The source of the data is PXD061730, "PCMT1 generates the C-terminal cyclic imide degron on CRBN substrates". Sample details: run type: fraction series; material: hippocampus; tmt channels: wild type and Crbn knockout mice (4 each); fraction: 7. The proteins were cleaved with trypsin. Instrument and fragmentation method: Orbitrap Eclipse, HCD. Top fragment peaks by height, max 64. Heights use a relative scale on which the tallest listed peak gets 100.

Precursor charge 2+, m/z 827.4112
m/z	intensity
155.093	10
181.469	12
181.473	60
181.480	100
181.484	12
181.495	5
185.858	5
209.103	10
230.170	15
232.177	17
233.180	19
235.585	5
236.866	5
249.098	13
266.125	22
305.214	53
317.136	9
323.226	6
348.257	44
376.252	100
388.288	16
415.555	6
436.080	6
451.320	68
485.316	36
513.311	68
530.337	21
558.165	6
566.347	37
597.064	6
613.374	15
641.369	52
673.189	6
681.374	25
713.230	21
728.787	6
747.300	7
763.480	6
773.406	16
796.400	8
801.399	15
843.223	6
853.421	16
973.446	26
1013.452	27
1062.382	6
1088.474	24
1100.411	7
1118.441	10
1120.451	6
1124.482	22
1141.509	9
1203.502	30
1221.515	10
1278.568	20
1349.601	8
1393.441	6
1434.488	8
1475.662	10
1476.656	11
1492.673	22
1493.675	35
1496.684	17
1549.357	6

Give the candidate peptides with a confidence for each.
[TMTpro]-AHQC[Carbamidomethyl]GDDDK[TMTpro] (confidence 0.99)

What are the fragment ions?
m/z 451.320: y1
m/z 566.347: y2
m/z 681.374: y3
m/z 796.400: y4
m/z 853.421: y5
m/z 1013.452: y6
m/z 1141.509: y7
m/z 1278.568: y8
m/z 376.252: b1
m/z 513.311: b2
m/z 641.369: b3
m/z 801.399: b4
m/z 973.446: b6
m/z 1088.474: b7
m/z 1203.502: b8
m/z 1124.482: y7-17
m/z 348.257: a1
m/z 485.316: a2
m/z 613.374: a3
m/z 773.406: a4
m/z 266.125: internal HQ
m/z 305.214: cleaved tag